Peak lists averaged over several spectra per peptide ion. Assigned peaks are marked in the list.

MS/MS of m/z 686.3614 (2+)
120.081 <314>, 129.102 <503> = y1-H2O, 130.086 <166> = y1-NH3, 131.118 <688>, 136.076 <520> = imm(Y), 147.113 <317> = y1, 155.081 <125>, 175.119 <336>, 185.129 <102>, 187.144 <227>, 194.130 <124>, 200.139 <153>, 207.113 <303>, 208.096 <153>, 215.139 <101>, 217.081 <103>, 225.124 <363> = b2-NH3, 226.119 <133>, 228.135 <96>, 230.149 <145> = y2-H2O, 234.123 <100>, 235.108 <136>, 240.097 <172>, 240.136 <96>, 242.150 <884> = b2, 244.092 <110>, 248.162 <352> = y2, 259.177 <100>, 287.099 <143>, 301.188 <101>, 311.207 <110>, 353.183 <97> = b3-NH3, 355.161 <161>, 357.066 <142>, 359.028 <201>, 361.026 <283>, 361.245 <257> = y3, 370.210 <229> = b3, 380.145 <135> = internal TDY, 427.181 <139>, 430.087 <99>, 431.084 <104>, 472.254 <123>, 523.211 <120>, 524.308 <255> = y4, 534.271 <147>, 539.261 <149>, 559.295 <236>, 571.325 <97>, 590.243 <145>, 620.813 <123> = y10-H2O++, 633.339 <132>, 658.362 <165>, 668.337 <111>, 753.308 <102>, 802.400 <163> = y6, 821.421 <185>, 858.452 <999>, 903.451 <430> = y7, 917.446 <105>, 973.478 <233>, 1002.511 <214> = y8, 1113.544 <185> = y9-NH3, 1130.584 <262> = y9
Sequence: LQQVTDYYLTK (99%)
Modified residues: none
Molecular formula: C63H98N14O20
Theoretical neutral mass: 1370.7082 Da
Bonds covered: 8 of 10
Organism: Escherichia coli
Order taken from the database: L1-Q2, D6-Y7

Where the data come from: Taxon: Escherichia coli. How were the ions fragmented? By HCD.